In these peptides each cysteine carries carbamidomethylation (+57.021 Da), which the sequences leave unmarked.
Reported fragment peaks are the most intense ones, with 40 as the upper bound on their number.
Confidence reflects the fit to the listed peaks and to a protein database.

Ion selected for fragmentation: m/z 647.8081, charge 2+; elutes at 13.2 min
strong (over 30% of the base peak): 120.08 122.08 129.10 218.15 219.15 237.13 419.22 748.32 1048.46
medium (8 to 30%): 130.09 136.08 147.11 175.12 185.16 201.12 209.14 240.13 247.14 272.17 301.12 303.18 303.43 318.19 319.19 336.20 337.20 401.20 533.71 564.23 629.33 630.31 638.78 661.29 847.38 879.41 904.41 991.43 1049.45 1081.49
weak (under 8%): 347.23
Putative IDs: {"FVGSGVSGGEDGAR": "99%"}
Elemental formula: C53H83N17O21; Share of listed intensity explained: 48%; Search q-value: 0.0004; Protein match: 6-phosphogluconate dehydrogenase, decarboxylating (PGD, A0A2B4S625); Position in protein: 110-123; Protein's organism: Stylophora pistillata; Precursor neutral mass: 1293.602 Da; Residues whose order the peaks leave open: F1-V2, G8-D11
Peak identities:
m/z 120.08: immonium F
m/z 175.12: y1
m/z 219.15: a2
m/z 247.14: b2
m/z 303.18: y3
m/z 661.29: y7
m/z 748.32: y8
m/z 847.38: y9
m/z 904.41: y10
m/z 991.43: y11
m/z 1048.46: y12
m/z 1049.45: b12

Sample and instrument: Peptides were generated by digestion with trypsin. The data were collected using HCD fragmentation.